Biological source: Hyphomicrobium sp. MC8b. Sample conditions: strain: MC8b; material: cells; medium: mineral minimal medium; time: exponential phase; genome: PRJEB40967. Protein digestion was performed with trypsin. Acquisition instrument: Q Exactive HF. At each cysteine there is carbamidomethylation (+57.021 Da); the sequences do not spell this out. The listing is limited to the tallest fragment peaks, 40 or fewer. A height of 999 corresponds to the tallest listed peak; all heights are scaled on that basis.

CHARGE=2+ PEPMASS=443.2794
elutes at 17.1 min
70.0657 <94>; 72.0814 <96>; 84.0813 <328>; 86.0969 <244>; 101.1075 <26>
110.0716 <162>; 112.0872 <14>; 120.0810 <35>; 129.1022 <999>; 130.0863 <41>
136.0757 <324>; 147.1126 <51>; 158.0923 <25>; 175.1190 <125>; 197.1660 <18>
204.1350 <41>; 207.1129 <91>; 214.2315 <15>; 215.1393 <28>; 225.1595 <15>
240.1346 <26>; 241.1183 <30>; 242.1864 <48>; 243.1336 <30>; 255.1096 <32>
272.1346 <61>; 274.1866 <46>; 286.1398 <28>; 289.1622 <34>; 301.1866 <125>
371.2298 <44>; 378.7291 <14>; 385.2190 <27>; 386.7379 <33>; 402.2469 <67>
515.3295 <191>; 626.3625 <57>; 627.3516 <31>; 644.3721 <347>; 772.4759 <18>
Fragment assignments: 175.12: y1 +R; 289.16: y2 +N; 402.25: y3 +I; 515.33: y4 +I; 644.37: y5 +E; 772.48: y6 +K; 386.74: y6++; 242.19: b2 +LK; 371.23: b3 +E; 158.09: y1-NH3; 272.13: y2-NH3; 385.22: y3-NH3; 626.36: y5-H2O; 627.35: y5-NH3; 225.16: b2-NH3; 84.08: immonium K-NH3; 86.10: immonium L/I; 101.11: immonium K; 112.09: immonium R-NH3
ID: LKEIINR - 0.99
Mods: none; Calculated mass: 884.5444 Da; Bond coverage: 6 of 6; From protein: Acyl-CoA synthetase (AMP-forming)/AMP-acid ligase II (SAMN04488557_3637, A0A1I7NUF7); Location: 404-410; Precursor neutral mass: 884.544 Da